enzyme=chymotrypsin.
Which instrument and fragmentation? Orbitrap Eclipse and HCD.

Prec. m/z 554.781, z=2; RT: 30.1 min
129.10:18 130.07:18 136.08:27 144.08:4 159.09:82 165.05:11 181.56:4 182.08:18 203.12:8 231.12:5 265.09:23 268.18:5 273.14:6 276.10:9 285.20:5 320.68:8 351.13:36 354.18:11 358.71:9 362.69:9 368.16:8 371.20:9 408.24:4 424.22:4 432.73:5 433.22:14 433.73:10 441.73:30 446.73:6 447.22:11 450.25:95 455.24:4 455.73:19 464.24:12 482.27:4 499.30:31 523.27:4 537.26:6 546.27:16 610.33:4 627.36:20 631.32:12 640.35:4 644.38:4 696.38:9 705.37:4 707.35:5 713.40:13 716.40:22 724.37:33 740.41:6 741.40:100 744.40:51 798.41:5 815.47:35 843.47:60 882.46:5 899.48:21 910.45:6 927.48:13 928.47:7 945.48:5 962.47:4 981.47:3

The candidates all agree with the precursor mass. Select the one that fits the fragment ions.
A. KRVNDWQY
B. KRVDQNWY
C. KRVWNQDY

B
Matching b and y ions: 4 for A, 9 for B and 4 for C.

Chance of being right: 98%
Matched peaks: 182.08 = y(1), 368.16 = y(2), 285.20 = b(2), 499.30 = b(4), 627.36 = b(5), 741.40 = b(6), 371.20 = b(6)(2+), 927.48 = b(7), 464.24 = b(7)(2+), 268.18 = b(2)-NH3, 482.27 = b(4)-NH3, 610.33 = b(5)-NH3, 724.37 = b(6)-NH3, 362.69 = b(6)-NH3(2+), 910.45 = b(7)-NH3, 455.24 = b(7)-H2O(2+), 455.73 = b(7)-NH3(2+), 713.40 = a(6), 899.48 = a(7), 546.27 = precursor-NH3(2+), 136.08 = imm. Y, 159.09 = imm. W